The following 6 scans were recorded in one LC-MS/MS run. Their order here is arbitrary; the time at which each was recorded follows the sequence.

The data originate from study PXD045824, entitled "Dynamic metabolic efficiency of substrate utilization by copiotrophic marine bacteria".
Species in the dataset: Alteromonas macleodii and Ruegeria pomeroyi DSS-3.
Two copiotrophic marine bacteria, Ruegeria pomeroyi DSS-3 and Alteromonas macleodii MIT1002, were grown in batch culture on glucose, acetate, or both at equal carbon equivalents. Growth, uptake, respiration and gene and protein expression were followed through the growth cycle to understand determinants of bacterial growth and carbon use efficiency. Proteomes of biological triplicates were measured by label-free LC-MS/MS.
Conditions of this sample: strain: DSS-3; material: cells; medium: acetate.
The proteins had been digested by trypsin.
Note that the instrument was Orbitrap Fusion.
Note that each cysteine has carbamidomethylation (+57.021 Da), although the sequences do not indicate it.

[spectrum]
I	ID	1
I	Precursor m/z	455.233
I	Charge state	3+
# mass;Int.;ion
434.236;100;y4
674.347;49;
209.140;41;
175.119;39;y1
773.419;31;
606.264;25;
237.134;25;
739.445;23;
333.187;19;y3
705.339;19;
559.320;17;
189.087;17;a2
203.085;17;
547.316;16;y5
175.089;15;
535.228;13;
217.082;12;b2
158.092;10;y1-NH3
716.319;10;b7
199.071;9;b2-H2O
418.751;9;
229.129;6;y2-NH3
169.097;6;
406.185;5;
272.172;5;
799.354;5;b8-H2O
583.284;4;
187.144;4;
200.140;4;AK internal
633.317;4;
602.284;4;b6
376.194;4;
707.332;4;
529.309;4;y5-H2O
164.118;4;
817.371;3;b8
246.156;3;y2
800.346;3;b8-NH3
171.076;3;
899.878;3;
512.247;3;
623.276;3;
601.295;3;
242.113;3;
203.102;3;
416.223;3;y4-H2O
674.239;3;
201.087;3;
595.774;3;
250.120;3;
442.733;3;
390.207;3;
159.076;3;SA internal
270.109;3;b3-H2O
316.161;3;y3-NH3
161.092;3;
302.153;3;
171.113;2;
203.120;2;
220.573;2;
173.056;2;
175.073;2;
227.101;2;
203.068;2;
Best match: DTAKGENTLTSAR (99%)
Further peaks fit a co-eluting peptide: AMVAEACR/2 at m/z 454.21, with b2 203.085, b3 302.153, y3 406.185, y4 535.228, y5 606.264, y6 705.339
tR = 37.6 min

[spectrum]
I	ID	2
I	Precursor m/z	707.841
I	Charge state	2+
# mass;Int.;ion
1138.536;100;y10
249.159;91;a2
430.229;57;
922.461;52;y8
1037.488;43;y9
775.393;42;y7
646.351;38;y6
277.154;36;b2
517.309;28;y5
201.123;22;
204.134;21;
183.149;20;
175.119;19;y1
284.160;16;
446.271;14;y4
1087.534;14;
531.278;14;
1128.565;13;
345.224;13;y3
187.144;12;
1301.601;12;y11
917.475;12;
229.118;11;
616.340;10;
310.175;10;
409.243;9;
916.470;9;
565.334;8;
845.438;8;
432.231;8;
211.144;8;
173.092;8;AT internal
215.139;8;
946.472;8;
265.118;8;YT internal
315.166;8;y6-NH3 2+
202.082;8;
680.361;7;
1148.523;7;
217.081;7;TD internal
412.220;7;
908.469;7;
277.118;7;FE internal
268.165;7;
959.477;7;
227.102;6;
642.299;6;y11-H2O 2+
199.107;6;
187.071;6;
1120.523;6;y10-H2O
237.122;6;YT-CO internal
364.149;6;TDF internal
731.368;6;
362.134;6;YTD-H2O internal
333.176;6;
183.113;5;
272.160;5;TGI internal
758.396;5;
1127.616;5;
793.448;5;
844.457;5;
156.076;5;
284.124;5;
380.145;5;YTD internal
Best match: LYTDFEEATGIR (90%)
tR = 93.1 min

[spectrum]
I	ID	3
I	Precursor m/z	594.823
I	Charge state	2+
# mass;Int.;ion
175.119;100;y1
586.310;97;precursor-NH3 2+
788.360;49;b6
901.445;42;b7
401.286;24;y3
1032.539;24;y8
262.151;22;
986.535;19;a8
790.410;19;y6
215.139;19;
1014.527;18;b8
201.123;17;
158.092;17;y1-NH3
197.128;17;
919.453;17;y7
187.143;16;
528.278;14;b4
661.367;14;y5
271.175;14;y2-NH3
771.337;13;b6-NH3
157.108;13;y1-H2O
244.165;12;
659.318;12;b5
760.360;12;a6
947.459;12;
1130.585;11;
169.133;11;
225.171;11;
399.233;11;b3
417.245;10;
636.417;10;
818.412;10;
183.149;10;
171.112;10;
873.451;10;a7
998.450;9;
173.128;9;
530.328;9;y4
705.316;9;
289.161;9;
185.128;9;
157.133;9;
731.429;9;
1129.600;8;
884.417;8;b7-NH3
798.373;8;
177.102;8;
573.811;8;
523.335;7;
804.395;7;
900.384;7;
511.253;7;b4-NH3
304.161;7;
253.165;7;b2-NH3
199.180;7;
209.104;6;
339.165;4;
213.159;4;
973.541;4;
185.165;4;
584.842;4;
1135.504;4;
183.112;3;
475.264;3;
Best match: RLEEMELIR (99%)
tR = 77.0 min

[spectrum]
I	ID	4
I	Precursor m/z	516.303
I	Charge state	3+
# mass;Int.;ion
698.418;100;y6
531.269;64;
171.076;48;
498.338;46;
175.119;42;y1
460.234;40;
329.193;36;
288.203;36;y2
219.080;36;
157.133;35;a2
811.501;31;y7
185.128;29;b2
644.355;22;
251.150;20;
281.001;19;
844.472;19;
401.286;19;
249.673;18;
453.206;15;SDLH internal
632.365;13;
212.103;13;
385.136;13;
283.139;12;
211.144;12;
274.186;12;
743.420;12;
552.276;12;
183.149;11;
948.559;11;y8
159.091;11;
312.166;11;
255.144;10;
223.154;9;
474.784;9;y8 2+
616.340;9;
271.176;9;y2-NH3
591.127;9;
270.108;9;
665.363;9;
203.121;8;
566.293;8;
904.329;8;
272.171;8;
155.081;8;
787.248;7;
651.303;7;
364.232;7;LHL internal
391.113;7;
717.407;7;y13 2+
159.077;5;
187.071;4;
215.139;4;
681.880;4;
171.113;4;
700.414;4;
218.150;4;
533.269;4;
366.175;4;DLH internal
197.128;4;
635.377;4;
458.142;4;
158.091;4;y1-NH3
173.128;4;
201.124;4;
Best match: LAVSDLHLPALELR (98%)
tR = 115.2 min

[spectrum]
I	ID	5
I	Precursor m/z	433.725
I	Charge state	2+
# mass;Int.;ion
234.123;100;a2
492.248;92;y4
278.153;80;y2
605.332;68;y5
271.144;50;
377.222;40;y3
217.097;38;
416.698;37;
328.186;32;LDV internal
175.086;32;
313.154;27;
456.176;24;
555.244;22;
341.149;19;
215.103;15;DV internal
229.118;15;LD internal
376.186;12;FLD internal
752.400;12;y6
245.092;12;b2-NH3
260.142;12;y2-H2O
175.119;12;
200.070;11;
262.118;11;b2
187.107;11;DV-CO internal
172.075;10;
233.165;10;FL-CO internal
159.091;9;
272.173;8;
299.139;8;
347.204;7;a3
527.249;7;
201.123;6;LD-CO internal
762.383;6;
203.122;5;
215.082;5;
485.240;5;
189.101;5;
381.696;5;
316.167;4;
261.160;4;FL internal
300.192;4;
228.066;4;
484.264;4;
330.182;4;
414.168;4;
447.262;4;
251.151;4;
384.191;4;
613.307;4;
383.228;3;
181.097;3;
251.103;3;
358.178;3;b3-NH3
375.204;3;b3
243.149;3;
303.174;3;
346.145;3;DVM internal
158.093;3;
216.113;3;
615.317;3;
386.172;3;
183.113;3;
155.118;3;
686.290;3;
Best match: NFLDVMK (99%)
tR = 92.4 min

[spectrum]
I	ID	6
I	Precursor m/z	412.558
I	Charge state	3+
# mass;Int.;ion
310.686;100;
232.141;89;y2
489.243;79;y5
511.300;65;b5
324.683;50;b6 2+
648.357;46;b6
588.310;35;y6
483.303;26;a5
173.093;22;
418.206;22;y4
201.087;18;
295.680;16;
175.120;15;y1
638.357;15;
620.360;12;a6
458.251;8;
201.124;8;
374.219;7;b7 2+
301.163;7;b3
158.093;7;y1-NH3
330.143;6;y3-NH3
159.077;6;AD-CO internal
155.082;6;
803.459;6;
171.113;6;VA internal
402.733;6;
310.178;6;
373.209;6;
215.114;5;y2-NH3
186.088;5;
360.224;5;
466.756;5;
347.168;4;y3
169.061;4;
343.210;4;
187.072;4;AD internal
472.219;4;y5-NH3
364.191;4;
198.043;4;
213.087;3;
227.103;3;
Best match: SGRPLHVAADGR (99%)
tR = 33.0 min